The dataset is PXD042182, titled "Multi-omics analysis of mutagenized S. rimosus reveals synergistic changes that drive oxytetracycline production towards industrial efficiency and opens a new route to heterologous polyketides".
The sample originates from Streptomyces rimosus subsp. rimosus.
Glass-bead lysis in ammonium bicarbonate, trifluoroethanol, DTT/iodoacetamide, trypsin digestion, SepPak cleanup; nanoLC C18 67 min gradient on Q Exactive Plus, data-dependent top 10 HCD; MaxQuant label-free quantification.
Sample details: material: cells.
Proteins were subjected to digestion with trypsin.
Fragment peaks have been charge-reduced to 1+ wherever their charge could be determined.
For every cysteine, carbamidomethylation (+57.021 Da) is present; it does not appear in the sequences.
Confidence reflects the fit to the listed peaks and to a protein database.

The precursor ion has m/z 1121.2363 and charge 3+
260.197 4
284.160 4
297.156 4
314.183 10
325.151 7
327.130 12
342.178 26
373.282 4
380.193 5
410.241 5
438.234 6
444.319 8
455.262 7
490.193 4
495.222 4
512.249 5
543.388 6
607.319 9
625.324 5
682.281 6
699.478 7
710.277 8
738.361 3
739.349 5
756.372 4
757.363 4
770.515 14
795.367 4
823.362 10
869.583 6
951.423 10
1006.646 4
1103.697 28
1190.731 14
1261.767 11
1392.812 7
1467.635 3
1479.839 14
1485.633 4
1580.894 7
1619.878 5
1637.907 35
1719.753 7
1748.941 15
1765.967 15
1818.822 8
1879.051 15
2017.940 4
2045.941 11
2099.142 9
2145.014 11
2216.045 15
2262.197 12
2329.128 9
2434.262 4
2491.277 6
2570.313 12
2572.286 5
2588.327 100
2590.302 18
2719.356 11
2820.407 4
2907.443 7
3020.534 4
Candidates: {"NGGILSTMPGGDYGYLQGTSMASPHVAGVVALLK": "near certain"}
Modified residues: none
Molecular formula: C148H237N39O46S2
Monoisotopic mass: 3360.6846 Da
Error: +0.7 ppm
Cleavages seen: 26 of 33
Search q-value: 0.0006
From protein: Thermophilic serine proteinase (SRIMR7_31970, A0ABY3Z8Z8)
Residues: 420-453
Neutral mass: 3360.687 Da
What each peak is: 2588.327 -> y26+ | 1637.907 -> y17+ | 1103.697 -> y11+ | 342.178 -> b4+ | 1765.967 -> y18+ | 1879.051 -> y19+ | 1748.941 -> y18-NH3+ | 1190.731 -> y12+ | 770.515 -> y8+ | 1479.839 -> y15+ | 327.130 -> int PGGD | 2570.313 -> y26-H2O+ | 2262.197 -> y22+ | 2719.356 -> y27+ | 1261.767 -> y13+ | 314.183 -> a4+ | 2099.142 -> y21+ | 444.319 -> y4+ | 699.478 -> y7+ | 455.262 -> b5+ | 2907.443 -> y29+ | 1392.812 -> y14+ | 325.151 -> b4-NH3+ | 1580.894 -> y16+ | 2491.277 -> y25+ | 543.388 -> y5+ | 438.234 -> b5-NH3+ | 869.583 -> y9+ | 490.193 -> int PGGDY | 2820.407 -> y28+ | 3020.534 -> y30+ | 1006.646 -> y10+ | 757.363 -> b8-NH3+ | 260.197 -> y2+ | 2434.262 -> y24+ | 756.372 -> b8-H2O+ | 373.282 -> y3+